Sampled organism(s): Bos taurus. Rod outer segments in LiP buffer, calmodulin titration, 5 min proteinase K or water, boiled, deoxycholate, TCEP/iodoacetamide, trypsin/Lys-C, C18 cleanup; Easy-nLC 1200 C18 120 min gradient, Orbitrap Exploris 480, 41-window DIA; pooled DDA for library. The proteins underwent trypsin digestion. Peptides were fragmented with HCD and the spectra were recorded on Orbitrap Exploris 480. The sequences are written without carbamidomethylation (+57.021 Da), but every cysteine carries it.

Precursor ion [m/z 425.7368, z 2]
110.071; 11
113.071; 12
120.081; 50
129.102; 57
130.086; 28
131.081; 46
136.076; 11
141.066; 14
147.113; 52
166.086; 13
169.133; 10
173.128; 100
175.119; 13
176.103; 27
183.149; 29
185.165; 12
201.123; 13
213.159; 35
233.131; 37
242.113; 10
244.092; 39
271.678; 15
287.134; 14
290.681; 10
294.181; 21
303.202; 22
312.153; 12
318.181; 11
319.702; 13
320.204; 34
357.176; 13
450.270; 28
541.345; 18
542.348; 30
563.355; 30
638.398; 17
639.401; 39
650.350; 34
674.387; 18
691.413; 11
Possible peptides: {"TVDQLFK": 0.85}
Modified residues: none; Molecular formula: C39H63N9O12; Monoisotopic mass: 849.4596 Da; Precursor error: -0.7 ppm; Cleavages seen: 3 of 6; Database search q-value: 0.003; Protein: Programmed cell death 6-interacting protein (PDCD6IP, E1BKM4); Location: 437-443; Peptide ends: one end was not made by the enzyme; Order not shown by the fragments: T1-V2, D3-L5
Identified fragments:
| m/z | ion |
|---|---|
| 120.081 | imm. F |
| 129.102 | y(1)-H2O |
| 130.086 | y(1)-NH3 |
| 147.113 | y(1) |
| 173.128 | a(2) |
| 201.123 | b(2) |
| 294.181 | y(2) |
| 357.176 | internal-DQL |
| 650.350 | y(5) |